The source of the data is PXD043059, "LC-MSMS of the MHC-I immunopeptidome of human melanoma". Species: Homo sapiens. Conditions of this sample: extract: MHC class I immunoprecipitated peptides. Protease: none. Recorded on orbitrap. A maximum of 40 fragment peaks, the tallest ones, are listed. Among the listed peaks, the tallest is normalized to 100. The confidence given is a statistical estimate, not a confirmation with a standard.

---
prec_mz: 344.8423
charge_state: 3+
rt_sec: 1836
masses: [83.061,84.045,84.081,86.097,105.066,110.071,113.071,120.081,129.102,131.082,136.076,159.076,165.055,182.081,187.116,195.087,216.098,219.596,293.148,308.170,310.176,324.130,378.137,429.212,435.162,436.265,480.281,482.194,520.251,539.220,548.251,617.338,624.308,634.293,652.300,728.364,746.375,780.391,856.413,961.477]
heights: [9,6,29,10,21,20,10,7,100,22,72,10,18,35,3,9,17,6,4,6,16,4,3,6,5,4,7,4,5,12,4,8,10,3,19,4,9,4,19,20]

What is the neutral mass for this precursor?
1031.505 Da, the result of (m/z minus 1.00728) times 3.

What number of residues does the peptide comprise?
Its length is 9 residues.

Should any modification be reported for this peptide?
None to report.

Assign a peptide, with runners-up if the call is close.
ASQEHGLKY
Posterior probability: 0.99
Next best: -

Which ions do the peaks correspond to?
[(182.081, "y1"), (310.176, "y2"), (480.281, "y4"), (617.338, "y5"), (746.375, "y6"), (961.477, "y8"), (159.076, "b2"), (293.148, "y2-17"), (728.364, "y6-18"), (429.212, "y7-17^2"), (131.082, "a2"), (195.087, "int. HG"), (216.098, "int. SQ"), (308.170, "int. HGL"), (324.130, "int. EHG"), (436.265, "int. HGLK"), (84.045, "immonium E-18"), (84.081, "immonium K-17"), (86.097, "immonium L/I"), (110.071, "immonium H"), (136.076, "immonium Y")]

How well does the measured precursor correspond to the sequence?
With a calculated m/z of 344.8418, the error comes to +1.4 ppm.